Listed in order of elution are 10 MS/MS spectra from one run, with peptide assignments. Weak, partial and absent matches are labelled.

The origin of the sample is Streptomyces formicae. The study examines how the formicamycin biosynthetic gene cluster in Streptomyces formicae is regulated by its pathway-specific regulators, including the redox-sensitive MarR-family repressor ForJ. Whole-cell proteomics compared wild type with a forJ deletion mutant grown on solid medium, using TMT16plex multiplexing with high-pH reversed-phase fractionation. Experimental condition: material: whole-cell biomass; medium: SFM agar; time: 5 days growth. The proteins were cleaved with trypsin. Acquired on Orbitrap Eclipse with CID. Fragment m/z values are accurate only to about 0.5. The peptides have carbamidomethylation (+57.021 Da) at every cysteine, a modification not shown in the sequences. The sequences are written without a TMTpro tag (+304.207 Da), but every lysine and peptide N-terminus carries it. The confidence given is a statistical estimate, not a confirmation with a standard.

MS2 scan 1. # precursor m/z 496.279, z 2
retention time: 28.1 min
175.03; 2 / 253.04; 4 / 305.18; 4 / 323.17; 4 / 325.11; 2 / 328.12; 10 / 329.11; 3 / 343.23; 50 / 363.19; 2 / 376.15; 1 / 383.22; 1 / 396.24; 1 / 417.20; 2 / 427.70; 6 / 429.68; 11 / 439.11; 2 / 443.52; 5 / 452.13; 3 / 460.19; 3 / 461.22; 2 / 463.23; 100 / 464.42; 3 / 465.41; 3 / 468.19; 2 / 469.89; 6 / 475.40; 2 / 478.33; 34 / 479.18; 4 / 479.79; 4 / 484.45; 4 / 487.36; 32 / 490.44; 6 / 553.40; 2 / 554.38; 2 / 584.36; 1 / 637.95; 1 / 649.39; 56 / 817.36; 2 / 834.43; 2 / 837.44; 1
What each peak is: no assignments
Best hit: unknown
Measured neutral mass: 990.543 Da

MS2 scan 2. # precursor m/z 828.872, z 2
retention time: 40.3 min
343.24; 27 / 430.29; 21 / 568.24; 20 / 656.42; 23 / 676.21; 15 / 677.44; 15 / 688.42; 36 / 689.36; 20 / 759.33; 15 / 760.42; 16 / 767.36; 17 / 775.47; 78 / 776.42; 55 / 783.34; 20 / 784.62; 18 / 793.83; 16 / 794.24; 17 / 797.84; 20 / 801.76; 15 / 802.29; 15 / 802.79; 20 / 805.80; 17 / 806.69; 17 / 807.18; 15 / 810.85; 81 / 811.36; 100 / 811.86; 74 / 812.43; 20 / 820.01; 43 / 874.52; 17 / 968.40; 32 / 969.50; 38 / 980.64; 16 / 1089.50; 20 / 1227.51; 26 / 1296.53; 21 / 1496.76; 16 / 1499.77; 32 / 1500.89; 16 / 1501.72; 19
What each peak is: no assignments
Best hit: unassigned
Measured neutral mass: 1655.729 Da

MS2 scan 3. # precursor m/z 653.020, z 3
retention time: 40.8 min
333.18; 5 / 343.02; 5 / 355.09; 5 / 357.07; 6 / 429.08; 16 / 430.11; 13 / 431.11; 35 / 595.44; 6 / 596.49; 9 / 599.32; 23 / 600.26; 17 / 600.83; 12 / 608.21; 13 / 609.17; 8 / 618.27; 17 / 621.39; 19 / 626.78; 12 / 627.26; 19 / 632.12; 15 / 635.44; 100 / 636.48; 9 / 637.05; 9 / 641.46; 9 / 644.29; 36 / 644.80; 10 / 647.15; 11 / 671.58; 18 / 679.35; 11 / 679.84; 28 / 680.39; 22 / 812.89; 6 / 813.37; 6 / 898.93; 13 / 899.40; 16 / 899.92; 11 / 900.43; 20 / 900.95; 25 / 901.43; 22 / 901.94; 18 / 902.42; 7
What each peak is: y11^2+ at 635.44, b9^2+ at 618.27, precursor-18^3+ at 647.15
Best hit: LDPGAASRYFLTGER [outside chance]
Measured neutral mass: 1956.038 Da

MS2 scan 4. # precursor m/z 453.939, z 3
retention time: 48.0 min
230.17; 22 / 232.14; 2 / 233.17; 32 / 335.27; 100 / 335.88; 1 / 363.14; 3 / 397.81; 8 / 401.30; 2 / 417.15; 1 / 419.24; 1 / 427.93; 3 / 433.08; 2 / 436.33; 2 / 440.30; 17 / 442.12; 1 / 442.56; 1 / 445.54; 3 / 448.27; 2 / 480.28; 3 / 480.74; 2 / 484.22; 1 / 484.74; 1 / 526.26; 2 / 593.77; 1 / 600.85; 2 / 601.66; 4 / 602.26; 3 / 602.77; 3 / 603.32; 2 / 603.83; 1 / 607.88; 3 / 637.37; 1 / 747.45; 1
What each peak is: no assignments
Best hit: unknown
Measured neutral mass: 1358.795 Da

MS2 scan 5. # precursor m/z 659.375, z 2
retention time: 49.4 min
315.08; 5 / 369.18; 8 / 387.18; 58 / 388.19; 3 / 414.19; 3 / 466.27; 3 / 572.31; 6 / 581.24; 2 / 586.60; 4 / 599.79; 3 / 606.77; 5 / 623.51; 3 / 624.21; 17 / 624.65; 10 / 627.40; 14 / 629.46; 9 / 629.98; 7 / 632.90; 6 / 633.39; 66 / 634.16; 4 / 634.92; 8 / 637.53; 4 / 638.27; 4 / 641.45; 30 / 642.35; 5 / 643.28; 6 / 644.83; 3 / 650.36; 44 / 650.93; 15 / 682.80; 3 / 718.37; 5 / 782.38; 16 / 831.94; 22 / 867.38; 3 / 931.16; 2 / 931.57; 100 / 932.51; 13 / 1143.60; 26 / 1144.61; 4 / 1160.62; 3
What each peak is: no assignments
Best hit: no confident match
Measured neutral mass: 1316.735 Da

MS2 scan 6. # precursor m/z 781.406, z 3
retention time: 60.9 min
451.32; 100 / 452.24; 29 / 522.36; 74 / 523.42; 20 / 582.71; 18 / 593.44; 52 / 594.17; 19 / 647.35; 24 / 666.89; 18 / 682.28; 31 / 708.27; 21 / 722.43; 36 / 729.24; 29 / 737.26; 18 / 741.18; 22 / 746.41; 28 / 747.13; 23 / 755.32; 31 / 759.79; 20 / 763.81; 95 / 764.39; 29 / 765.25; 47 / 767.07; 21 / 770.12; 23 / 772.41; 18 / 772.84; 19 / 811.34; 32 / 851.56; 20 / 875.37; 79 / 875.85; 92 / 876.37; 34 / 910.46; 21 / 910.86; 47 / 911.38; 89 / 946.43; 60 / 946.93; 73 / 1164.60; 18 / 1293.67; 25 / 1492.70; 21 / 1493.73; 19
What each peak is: no assignments
Best hit: not identified
Measured neutral mass: 2341.196 Da

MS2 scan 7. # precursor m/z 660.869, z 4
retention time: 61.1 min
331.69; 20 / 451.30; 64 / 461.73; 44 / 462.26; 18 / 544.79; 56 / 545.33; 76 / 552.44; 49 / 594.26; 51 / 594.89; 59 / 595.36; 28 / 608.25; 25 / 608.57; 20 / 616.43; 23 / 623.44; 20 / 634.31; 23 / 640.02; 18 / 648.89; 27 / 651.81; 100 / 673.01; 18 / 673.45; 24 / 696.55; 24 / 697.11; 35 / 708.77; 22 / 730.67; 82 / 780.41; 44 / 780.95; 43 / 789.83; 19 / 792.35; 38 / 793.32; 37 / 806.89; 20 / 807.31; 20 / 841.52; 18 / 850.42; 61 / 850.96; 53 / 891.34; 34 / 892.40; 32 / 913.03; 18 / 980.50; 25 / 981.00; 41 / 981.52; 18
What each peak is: no assignments
Best hit: no reliable match
Measured neutral mass: 2639.447 Da

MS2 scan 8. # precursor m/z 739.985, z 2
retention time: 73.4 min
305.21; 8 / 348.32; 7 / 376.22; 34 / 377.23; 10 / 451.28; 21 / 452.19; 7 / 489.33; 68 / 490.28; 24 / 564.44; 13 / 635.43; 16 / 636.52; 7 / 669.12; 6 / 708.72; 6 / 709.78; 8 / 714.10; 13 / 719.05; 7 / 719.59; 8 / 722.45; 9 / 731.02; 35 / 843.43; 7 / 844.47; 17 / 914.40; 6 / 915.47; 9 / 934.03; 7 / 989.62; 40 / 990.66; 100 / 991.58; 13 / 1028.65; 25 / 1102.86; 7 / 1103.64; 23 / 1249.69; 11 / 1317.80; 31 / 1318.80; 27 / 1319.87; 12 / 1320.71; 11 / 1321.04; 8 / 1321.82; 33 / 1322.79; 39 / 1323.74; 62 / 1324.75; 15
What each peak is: no assignments
Best hit: unidentified
Measured neutral mass: 1477.955 Da

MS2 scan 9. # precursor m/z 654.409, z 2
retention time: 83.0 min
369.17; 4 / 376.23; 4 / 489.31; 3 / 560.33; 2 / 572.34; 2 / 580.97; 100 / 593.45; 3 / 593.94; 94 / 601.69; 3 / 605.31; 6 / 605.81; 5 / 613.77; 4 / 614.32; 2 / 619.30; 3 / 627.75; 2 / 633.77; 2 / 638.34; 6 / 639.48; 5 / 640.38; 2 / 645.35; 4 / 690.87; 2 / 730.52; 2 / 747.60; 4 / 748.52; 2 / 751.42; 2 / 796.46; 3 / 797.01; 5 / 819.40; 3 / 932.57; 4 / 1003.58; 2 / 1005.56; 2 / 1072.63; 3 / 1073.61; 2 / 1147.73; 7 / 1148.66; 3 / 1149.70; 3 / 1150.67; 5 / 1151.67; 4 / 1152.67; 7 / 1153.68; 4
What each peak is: no assignments
Best hit: none found
Measured neutral mass: 1306.803 Da

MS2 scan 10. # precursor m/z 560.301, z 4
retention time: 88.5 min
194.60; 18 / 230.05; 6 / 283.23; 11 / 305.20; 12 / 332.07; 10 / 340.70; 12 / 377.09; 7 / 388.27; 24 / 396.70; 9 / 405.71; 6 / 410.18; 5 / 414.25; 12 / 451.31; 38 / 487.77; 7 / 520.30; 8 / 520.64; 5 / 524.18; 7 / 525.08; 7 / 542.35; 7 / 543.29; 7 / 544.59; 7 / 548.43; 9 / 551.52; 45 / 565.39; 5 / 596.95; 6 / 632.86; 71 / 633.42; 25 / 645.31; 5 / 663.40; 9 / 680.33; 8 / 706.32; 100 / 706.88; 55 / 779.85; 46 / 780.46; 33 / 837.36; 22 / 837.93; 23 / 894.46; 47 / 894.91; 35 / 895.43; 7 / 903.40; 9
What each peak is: no assignments
Best hit: unassigned
Measured neutral mass: 2237.175 Da